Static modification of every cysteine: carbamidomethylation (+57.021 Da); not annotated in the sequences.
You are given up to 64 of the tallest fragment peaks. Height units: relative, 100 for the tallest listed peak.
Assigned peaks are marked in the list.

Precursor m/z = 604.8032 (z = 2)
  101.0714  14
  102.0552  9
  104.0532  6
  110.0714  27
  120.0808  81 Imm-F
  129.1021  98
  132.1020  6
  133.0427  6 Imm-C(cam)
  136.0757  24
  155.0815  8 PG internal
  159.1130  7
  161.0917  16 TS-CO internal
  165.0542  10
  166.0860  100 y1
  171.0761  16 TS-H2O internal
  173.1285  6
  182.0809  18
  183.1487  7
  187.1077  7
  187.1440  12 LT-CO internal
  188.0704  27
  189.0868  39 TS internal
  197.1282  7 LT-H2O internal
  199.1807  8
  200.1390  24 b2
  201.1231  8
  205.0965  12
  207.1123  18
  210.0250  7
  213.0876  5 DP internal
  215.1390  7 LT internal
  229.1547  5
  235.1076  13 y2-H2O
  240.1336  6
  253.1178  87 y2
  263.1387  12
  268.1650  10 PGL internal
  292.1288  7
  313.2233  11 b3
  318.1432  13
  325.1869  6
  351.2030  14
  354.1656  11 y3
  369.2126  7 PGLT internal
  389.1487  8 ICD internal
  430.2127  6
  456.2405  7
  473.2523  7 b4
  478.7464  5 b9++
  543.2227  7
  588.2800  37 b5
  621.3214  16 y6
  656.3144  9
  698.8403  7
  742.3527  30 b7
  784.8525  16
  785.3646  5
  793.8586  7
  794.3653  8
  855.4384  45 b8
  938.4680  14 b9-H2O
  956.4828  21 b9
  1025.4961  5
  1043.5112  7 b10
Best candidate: AKICDPGLTSF
Reliability: 99%
Other contenders: n/a
Formula: C53H85N13O17S
Calculated mass: 1207.5907 Da
Error: +0.9 ppm
Intensity explained: 59%
Source protein: Calcium/calmodulin-dependent protein kinase type II subunit beta (CAMK2B, Q13554)
Location: 558-568

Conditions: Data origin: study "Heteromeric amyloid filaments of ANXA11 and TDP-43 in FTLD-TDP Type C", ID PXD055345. Species of origin: Homo sapiens. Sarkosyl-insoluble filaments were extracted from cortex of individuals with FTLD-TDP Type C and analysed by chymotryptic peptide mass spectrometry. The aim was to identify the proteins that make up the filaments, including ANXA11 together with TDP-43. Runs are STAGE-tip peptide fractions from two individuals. Sample conditions: material: prefrontal cortex, sarkosyl-insoluble filament extract; clinical group: FTLD-TDP type C; extract: sarkosyl-insoluble, chymotrypsin digest; fraction: 2. Proteins were cut into peptides with chymotrypsin. Acquisition details: instrument Q Exactive Plus, fragmentation HCD.